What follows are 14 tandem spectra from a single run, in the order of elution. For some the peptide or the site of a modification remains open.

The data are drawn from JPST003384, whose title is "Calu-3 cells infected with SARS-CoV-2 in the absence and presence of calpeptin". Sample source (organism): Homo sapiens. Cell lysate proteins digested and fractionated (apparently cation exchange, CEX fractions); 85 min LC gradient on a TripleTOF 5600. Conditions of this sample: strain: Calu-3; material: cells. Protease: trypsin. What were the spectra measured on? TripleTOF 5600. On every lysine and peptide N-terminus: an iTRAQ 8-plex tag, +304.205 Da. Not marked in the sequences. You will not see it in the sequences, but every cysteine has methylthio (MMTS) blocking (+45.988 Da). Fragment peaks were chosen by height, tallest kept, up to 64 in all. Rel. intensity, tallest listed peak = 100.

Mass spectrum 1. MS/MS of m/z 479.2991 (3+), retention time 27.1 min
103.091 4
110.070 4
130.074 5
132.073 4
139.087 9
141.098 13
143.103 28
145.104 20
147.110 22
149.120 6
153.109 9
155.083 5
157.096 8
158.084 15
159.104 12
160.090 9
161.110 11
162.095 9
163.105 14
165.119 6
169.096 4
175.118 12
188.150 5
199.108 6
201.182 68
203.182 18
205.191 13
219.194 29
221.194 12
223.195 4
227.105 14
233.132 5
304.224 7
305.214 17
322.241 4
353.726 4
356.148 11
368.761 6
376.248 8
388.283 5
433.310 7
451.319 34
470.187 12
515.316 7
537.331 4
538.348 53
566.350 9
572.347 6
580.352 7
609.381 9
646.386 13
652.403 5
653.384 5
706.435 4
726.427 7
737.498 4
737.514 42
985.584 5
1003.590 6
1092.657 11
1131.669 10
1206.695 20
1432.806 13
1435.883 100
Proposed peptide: ARGPGLEK
P(correct): 0.90
Other possibilities: nothing close
Mods: only the fixed ones | Intensity explained: 23% | Residues whose order the peaks leave open: R2-L6
Fragment ions:
305.214 → whole tag
376.248 → b1
433.310 → y1-H2O
451.319 → y1
515.316 → b2-NH3
572.347 → b3-NH3
580.352 → y2
726.427 → b5-NH3
985.584 → b7
1435.883 → p

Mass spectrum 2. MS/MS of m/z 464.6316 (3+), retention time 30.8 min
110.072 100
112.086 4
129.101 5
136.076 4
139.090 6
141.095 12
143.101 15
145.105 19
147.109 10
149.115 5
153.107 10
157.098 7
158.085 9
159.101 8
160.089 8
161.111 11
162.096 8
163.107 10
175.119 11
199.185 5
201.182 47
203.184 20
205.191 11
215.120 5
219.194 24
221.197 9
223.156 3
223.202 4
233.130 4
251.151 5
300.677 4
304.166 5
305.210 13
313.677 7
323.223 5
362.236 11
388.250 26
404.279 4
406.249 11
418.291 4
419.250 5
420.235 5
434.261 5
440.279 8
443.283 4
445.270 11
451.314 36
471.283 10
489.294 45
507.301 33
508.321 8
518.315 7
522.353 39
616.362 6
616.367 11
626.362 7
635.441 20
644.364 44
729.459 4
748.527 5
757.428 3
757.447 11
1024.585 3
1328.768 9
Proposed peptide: TTHLIAK
P(correct): 0.99
Other possibilities: nothing close
Mods: only the fixed ones | Intensity explained: 47% | Residues whose order the peaks leave open: T1-T2
Fragment ions:
110.072 → imm H
223.156 → internal-HL-CO
251.151 → internal-HL
305.210 → whole tag
313.677 → b3-H2O^2+
451.314 → y1
471.283 → b6^2+
489.294 → b2-H2O
507.301 → b2
522.353 → y2
616.367 → a3
626.362 → b3-H2O
635.441 → y3
644.364 → b3
748.527 → y4
757.447 → b4

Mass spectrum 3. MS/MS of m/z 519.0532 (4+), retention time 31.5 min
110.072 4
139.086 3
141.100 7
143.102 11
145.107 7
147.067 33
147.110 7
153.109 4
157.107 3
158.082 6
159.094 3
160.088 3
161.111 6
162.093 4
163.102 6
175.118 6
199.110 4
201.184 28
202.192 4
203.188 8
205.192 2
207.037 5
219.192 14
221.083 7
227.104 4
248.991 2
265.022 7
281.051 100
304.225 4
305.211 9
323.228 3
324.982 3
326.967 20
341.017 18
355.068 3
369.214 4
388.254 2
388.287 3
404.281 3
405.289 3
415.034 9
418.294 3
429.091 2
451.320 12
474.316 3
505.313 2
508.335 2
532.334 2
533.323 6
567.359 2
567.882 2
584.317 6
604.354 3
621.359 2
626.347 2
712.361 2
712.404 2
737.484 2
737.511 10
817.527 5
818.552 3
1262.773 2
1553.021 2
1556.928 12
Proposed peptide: VEAKPEVQSQPPR
P(correct): 0.90
Other possibilities: nothing close
Mods: only the fixed ones | Intensity explained: 9% | Residues whose order the peaks leave open: K4-P5, S9-P12
Fragment ions:
157.107 → y1-H2O
175.118 → y1
305.211 → whole tag
404.281 → b1
533.323 → b2
567.359 → b5^2+
584.317 → y5
604.354 → b3
712.361 → y6
1262.773 → b6

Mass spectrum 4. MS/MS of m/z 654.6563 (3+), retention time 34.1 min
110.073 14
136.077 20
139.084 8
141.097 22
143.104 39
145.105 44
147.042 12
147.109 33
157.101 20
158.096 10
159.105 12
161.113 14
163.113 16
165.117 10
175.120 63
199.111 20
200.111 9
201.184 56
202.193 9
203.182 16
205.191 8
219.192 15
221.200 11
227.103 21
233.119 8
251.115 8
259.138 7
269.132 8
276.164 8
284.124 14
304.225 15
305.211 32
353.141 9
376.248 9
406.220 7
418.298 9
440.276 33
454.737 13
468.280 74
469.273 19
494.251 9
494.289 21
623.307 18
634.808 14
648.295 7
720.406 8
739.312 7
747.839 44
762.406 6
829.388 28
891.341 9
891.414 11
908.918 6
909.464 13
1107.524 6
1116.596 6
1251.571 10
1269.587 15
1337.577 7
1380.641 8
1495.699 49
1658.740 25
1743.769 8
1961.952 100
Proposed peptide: YPEGSSEEREAFTR
P(correct): 0.90
Other possibilities: nothing close
Mods: only the fixed ones | Intensity explained: 30% | Residues whose order the peaks leave open: P2-E3, G4-E7, E8-R9, E10-F12
Fragment ions:
136.077 → imm Y
158.096 → y1-NH3
175.120 → y1
259.138 → y2-NH3
276.164 → y2
284.124 → internal-PEG
440.276 → a1
454.737 → y7^2+
468.280 → b1
623.307 → y5
634.808 → y11^2+
747.839 → y13^2+
762.406 → y6-NH3
891.414 → y7-NH3
1107.524 → y9-NH3
1251.571 → y11-NH3
1380.641 → y12-NH3

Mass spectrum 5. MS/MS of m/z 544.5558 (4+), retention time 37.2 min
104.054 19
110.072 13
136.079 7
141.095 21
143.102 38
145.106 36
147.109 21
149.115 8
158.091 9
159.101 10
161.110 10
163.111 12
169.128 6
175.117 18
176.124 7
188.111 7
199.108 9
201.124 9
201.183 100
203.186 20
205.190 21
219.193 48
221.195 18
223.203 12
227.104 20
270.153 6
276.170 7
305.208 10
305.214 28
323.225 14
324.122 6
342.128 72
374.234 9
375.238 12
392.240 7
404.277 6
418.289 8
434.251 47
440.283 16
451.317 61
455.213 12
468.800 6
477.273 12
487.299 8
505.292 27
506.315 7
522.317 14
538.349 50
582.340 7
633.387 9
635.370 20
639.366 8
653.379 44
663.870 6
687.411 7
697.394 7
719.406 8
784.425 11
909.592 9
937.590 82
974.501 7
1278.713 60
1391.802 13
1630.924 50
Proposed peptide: EAKPEDLMDSK
P(correct): 0.80
Other possibilities: EAKPDELMDSK (confidence 0.20)
Fragment ions (top candidate):
104.054 → imm M
305.214 → whole tag
342.128 → internal-PED
434.251 → b1
451.317 → y1
455.213 → internal-PEDL
505.292 → b2
538.349 → y2
582.340 → b5^2+
635.370 → y3-H2O
653.379 → y3
784.425 → y4
909.592 → a3
937.590 → b3
1278.713 → b6
1391.802 → b7

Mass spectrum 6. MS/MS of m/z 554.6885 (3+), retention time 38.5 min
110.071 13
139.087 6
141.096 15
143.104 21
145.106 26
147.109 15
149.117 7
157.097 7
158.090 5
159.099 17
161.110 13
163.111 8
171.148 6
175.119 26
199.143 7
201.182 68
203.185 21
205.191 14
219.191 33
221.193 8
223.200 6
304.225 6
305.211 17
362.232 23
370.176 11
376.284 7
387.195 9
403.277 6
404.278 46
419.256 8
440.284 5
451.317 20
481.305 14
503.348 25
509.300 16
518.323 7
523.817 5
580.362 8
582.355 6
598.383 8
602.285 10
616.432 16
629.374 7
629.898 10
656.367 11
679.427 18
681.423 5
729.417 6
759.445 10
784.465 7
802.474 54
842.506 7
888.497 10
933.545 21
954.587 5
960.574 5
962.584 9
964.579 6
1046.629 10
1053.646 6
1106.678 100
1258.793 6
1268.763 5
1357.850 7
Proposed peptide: VVLIGGKPDR
P(correct): 0.99
Other possibilities: nothing close
Mods: only the fixed ones | Intensity explained: 30% | Residues whose order the peaks leave open: G5-K7, P8-D9
Fragment ions:
158.090 → y1-NH3
175.119 → y1
305.211 → whole tag
370.176 → y3-NH3
376.284 → a1
387.195 → y3
404.278 → b1
503.348 → b2
523.817 → y7^2+
580.362 → y8^2+
616.432 → b3
629.898 → y9^2+
802.474 → y4-NH3
933.545 → y6
1046.629 → y7
1258.793 → y9

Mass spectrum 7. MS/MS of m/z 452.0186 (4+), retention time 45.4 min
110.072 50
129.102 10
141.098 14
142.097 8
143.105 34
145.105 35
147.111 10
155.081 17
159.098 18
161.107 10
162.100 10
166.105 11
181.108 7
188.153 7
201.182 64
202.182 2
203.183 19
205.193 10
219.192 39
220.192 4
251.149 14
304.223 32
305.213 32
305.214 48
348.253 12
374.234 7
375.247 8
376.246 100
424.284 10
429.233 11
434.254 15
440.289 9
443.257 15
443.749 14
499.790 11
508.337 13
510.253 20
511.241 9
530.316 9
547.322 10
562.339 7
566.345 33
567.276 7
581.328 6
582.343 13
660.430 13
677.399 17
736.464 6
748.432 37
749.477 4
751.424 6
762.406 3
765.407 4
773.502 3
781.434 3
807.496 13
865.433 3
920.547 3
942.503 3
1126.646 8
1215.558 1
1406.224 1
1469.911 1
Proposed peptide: APGFAHLAGLDK
P(correct): 0.99
Other possibilities: nothing close
Mods: only the fixed ones | Intensity explained: 35% | Residues whose order the peaks leave open: P2-G3, H6-L7, D11-K12
Fragment ions:
110.072 → imm H
305.214 → whole tag
348.253 → a1
376.246 → b1
499.790 → b7^2+
530.316 → b3
566.345 → y2
677.399 → b4
736.464 → y4
748.432 → b5
807.496 → y5
1126.646 → b9

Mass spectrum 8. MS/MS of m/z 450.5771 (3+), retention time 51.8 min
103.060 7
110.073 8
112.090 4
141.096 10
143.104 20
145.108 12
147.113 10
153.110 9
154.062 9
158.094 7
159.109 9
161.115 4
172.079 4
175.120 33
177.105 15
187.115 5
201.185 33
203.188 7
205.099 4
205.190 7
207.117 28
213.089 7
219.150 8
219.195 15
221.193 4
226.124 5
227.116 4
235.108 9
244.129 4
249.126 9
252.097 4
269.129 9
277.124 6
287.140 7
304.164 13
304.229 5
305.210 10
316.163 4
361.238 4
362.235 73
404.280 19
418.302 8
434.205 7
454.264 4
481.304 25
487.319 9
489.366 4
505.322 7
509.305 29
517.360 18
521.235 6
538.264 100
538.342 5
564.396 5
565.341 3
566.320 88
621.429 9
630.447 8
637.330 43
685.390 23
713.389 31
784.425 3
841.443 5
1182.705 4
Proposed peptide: GFGFVSFER
P(correct): 0.99
Other possibilities: nothing close
Mods: only the fixed ones | Intensity explained: 52% | Residues whose order the peaks leave open: S6-F7
Fragment ions:
158.094 → y1-NH3
175.120 → y1
205.099 → internal-FG
235.108 → internal-SF
287.140 → y2-NH3
304.164 → y2
362.235 → b1
434.205 → y3-NH3
481.304 → a2
509.305 → b2
521.235 → y4-NH3
538.264 → y4
566.320 → b3
637.330 → y5
713.389 → b4

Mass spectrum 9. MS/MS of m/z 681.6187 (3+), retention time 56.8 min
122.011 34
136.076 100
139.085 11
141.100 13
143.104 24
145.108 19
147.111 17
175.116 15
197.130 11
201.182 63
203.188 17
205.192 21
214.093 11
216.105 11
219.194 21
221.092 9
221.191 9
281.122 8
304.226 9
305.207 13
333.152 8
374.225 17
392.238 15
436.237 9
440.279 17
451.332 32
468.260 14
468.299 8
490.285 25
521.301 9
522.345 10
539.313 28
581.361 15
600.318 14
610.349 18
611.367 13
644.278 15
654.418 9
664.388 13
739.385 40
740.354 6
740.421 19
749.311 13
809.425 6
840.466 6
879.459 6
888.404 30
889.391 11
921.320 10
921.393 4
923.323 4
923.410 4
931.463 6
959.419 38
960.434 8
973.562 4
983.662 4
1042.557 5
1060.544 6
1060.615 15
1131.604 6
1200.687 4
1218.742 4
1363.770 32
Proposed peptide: SFAECAYGDCCK
P(correct): 0.99
Other possibilities: nothing close
Mods: only the fixed ones | Intensity explained: 30% | Residues whose order the peaks leave open: Y7-D9, C11-K12
Fragment ions:
136.076 → imm Y
392.238 → b1
521.301 → b2-H2O
539.313 → b2
600.318 → y2
610.349 → b3
739.385 → b4
749.311 → y3
888.404 → b5
959.419 → b6

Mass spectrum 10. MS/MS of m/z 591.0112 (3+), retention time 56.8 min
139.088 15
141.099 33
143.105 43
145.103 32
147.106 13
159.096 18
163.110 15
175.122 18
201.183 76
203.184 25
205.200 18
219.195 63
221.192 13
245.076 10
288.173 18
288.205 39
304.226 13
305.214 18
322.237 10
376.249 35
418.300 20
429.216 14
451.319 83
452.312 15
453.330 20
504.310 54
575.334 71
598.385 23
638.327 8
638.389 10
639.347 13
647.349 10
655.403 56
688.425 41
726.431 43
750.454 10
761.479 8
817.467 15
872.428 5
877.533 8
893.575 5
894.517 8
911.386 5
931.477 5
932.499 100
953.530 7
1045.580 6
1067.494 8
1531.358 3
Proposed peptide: AQALEDLAGFK
P(correct): 0.50
Other possibilities: AQAIEDLAGFK (confidence 0.50)
Fragment ions (top candidate):
245.076 → internal-ED
305.214 → whole tag
376.249 → b1
451.319 → y1
504.310 → b2
575.334 → b3
598.385 → y2
638.389 → y3-NH3
655.403 → y3
688.425 → b4
726.431 → y4
817.467 → b5
932.499 → b6
1045.580 → b7

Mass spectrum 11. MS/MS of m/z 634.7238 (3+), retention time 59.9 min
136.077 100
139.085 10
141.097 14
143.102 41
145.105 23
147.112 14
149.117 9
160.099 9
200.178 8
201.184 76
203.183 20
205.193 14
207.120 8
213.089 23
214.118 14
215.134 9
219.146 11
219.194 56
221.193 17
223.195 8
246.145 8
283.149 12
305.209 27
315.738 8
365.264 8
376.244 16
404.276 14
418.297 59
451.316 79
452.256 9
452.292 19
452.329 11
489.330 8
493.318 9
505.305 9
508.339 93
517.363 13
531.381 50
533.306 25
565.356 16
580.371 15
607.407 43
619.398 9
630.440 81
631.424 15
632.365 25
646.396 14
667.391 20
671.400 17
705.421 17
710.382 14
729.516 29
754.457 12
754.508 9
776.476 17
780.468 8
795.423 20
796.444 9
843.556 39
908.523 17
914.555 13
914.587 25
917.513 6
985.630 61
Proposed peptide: ILVVNAAYFVGK
P(correct): 0.99
Other possibilities: nothing close
Mods: only the fixed ones | Intensity explained: 46% | Residues whose order the peaks leave open: Y8-F9
Fragment ions:
136.077 → imm Y
214.118 → internal-VN
305.209 → whole tag
418.297 → b1
451.316 → y1
508.339 → y2
531.381 → b2
607.407 → y3
630.440 → b3
729.516 → b4
843.556 → b5
914.587 → b6
985.630 → b7

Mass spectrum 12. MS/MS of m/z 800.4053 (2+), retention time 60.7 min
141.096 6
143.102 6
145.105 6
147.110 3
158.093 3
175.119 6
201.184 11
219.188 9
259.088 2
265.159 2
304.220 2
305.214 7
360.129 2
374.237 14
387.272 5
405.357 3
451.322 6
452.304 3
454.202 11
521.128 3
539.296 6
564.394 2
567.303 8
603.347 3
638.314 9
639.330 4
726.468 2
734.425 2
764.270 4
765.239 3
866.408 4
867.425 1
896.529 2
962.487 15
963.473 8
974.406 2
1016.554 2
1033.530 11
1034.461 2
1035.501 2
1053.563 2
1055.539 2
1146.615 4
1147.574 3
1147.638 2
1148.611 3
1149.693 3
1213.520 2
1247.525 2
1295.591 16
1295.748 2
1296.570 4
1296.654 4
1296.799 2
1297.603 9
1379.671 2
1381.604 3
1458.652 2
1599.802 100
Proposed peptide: CLAPMMSEVIR
P(correct): 0.99
Other possibilities: nothing close
Mods: only the fixed ones | Intensity explained: 50% | Residues whose order the peaks leave open: P4-M5, S7-E8, V9-I10
Fragment ions:
158.093 → y1-NH3
175.119 → y1
305.214 → whole tag
387.272 → y3
454.202 → b1
539.296 → a2
567.303 → b2
603.347 → y5
866.408 → b5
962.487 → y8
1033.530 → y9
1146.615 → y10
1213.520 → b8
1599.802 → p

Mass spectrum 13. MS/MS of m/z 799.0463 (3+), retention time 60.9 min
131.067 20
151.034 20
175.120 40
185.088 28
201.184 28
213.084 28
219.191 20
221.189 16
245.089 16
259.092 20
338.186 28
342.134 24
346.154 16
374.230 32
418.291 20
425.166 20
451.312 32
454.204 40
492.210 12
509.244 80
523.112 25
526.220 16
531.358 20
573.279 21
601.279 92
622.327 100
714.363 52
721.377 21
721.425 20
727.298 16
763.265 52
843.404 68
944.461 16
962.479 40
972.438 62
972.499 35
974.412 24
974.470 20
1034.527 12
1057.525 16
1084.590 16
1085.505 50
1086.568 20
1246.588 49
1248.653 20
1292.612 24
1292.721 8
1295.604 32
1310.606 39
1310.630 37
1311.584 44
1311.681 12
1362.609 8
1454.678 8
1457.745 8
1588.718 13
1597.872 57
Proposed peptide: CFIEEIPDETM(+15.99)VIGNYR
P(correct): 0.99
Other possibilities: nothing close
Mods: oxidation on M11 | Intensity explained: 43% | Residues whose order the peaks leave open: P7-V12, G14-N15
Fragment ions:
175.120 → y1
259.092 → internal-EE
338.186 → y2
454.204 → b1
492.210 → y4-NH3
509.244 → y4
573.279 → a2
601.279 → b2
622.327 → y5
714.363 → b3
843.404 → b4
962.479 → y16-H2O^2+
972.438 → b5
1034.527 → y9-CH4SO
1292.612 → y11-H2O
1310.606 → y11

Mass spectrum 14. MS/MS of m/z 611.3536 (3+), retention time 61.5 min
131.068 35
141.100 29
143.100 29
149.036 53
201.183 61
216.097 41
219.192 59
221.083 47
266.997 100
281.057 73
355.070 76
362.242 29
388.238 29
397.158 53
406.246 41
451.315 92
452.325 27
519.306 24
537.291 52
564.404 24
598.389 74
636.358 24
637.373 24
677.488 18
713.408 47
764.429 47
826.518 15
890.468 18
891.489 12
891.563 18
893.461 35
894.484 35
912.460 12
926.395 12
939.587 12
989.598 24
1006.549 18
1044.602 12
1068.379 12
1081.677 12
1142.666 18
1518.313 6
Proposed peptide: TMVQELLDFK
P(correct): 0.99
Other possibilities: nothing close
Mods: only the fixed ones | Intensity explained: 27% | Residues whose order the peaks leave open: T1-M2
Fragment ions:
451.315 → y1
537.291 → b2
598.389 → y2
636.358 → b3
713.408 → y3
764.429 → b4
893.461 → b5
939.587 → y5
1006.549 → b6